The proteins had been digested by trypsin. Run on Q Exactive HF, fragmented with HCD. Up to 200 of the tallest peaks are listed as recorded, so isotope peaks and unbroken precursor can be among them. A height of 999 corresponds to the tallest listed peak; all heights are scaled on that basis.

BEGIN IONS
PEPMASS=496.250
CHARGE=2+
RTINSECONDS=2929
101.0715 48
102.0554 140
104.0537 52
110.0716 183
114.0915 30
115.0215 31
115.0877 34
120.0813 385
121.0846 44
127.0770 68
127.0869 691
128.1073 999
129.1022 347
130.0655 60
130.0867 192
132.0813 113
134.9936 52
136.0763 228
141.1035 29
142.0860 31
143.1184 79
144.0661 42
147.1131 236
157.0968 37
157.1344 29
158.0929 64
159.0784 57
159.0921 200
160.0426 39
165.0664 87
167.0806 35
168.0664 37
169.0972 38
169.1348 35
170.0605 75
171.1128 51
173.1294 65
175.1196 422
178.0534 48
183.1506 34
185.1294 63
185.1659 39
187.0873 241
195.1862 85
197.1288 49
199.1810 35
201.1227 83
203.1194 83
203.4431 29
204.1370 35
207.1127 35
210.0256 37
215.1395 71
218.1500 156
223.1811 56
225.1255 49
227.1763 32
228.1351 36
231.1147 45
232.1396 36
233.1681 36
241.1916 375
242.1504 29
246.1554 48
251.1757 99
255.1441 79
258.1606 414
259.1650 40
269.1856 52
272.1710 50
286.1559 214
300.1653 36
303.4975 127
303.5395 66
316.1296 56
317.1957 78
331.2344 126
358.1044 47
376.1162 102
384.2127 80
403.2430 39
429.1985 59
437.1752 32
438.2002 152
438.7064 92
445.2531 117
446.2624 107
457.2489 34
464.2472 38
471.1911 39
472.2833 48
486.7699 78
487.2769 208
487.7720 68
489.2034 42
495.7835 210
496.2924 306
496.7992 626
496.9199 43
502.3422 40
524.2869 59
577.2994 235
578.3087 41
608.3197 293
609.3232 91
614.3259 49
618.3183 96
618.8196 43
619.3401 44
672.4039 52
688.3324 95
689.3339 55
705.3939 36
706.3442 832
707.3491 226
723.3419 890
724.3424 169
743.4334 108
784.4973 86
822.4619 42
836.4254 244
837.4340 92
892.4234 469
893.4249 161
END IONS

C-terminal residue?
K = lysine.

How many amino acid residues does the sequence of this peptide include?
A total of 8 residues.

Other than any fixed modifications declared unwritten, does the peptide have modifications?
Negative.

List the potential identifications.
VWEMDLAK
Estimated confidence: 0.99

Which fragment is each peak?
102.0554 is immonium E | 104.0537 is immonium M | 129.1022 is y1-H2O+ | 130.0867 is y1-NH3+ | 147.1131 is y1+ | 159.0921 is immonium W | 201.1227 is y2-NH3+ | 218.1500 is y2+ | 258.1606 is a2+ | 259.1650 is a2+ M+1 | 286.1559 is b2+ | 331.2344 is y3+ | 358.1044 is int EMD-H2O | 376.1162 is int EMD | 438.2002 is y7-NH3++ | 446.2624 is y4+ | 489.2034 is int EMDL | 577.2994 is y5+ | 688.3324 is y6-H2O+ | 689.3339 is y6-H2O+ M+1 | 706.3442 is y6+ | 707.3491 is y6+ M+1 | 892.4234 is y7+ | 893.4249 is y7+ M+1

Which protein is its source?
Alpha/beta fold hydrolase (KB449_04510, A0ABT6TBJ5, Cohnella hashimotonis), residues 215 to 222.